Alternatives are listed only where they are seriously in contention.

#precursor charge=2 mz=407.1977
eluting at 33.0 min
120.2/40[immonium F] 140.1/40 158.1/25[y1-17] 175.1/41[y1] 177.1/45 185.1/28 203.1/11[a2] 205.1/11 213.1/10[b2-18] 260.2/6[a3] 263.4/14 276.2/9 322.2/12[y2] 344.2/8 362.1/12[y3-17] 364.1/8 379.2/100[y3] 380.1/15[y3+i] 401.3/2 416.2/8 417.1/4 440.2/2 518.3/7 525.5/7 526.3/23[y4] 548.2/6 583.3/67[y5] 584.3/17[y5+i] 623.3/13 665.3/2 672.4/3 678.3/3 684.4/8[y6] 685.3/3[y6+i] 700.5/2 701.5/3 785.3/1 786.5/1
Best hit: ETGFGFR
ID confidence: 99%
Modifications: none; Share of listed intensity explained: 63%; Bond coverage: 6 of 6; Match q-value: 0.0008; Species: Mus musculus; Precursor neutral mass: 812.381 Da

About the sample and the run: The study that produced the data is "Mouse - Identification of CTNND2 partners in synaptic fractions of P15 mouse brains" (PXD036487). The sample was obtained from Mus musculus. Experimental condition: strain: Swiss; material: brain synaptic membrane fraction; time: postnatal day 15. Enzymatic digestion was performed using trypsin. How were the spectra acquired? On Orbitrap Fusion, using HCD. The fragment scans are low resolution (about ±0.5 m/z).